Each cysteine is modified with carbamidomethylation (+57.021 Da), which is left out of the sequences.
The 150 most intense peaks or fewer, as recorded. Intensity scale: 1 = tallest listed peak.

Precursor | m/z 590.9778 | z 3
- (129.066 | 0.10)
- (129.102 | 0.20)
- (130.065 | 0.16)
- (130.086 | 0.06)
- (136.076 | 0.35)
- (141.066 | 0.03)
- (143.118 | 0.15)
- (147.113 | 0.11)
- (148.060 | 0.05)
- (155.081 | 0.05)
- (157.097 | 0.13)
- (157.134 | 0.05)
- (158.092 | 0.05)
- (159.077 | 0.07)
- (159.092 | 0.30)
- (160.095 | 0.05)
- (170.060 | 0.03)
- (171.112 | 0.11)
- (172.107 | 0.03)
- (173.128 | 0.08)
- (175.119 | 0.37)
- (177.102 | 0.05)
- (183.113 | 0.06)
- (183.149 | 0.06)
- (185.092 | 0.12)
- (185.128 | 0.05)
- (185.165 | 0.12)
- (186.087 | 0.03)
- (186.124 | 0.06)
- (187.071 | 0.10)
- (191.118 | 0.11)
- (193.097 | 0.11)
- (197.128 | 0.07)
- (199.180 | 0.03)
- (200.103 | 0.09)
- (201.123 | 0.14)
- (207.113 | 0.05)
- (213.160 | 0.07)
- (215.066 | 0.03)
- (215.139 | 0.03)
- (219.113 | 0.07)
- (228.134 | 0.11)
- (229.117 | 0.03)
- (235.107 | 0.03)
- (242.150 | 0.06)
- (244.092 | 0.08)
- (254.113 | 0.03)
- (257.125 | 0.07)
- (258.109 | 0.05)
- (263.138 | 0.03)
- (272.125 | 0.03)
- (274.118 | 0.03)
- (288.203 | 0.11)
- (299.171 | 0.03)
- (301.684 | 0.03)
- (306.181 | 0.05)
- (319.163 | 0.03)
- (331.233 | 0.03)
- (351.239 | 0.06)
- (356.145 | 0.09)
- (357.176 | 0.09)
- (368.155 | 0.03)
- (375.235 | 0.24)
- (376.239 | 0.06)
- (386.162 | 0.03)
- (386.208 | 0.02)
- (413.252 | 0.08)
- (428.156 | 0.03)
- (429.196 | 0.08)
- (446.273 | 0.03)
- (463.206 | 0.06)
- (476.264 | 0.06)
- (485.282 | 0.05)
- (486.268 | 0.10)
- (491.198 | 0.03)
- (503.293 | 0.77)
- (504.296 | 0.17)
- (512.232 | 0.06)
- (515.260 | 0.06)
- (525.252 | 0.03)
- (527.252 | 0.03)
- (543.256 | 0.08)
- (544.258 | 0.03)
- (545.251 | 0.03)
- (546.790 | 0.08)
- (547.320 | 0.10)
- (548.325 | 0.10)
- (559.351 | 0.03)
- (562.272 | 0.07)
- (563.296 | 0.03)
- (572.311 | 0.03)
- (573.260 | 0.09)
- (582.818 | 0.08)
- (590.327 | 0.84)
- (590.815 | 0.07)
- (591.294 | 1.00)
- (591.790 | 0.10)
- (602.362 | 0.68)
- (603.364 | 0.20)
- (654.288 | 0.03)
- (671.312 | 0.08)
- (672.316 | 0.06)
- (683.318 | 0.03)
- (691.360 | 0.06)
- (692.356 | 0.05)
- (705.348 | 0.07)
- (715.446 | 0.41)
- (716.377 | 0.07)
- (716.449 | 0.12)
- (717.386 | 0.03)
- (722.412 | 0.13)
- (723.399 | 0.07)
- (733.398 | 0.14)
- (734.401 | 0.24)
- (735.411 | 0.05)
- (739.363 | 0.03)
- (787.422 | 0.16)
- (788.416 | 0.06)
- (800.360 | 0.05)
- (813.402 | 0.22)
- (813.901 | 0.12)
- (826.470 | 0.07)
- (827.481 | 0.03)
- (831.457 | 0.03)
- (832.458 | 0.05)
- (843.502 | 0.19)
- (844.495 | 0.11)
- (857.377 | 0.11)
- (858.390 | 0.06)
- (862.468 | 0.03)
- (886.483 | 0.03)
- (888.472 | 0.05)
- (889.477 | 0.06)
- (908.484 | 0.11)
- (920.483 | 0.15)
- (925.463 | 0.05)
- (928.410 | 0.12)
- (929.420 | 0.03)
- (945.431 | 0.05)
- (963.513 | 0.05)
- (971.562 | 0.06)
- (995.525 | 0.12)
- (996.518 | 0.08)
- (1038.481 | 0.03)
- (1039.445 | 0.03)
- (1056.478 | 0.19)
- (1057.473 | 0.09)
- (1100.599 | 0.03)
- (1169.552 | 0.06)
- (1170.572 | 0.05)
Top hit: LGGEWQEGAQLVQSIR - 99%
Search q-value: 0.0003
Precursor neutral mass: 1769.912 Da
Order not shown by the fragments: L1-G2
Peak assignments: 175.12 (y1); 288.20 (y2); 375.24 (y3); 503.29 (y4); 602.36 (y5); 301.68 (y5++); 715.45 (y6); 843.50 (y7); 971.56 (y9); 1100.60 (y10); 171.11 (b2); 228.13 (b3); 357.18 (b4); 543.26 (b5); 671.31 (b6); 800.36 (b7); 857.38 (b8); 928.41 (b9); 1056.48 (b10); 1169.55 (b11); 158.09 (y1-NH3); 485.28 (y4-H2O); 486.27 (y4-NH3); 826.47 (y7-NH3); 413.25 (y7-H2O++); 654.29 (b6-NH3); 1039.45 (b10-NH3); 143.12 (a2); 515.26 (a5); 129.07 (GA internal); 159.08 (GE-CO internal); 172.11 (AQ-CO internal); 173.13 (SI-CO internal); 183.11 (SI-H2O internal); 185.17 (LV-CO internal); 187.07 (GE internal); 200.10 (AQ internal); 201.12 (SI internal); 213.16 (LV internal); 242.15 (QL internal); 244.09 (GGE internal); 257.13 (GAQ internal); 258.11 (QE internal); 159.09 (imm(W)); 160.10 (imm(W) isotope); 376.24 (y3 isotope); 504.30 (y4 isotope); 544.26 (b5 isotope); 603.36 (y5 isotope); 672.32 (b6 isotope); 716.45 (y6 isotope); 827.48 (y7-NH3 isotope); 929.42 (b9 isotope); 1057.47 (b10 isotope)

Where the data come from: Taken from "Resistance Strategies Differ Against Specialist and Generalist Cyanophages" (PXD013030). Sample conditions: organism: Synechococcus; treatment: cyanophage infection. The protease here was trypsin. Spectra were recorded on Q Exactive using HCD fragmentation.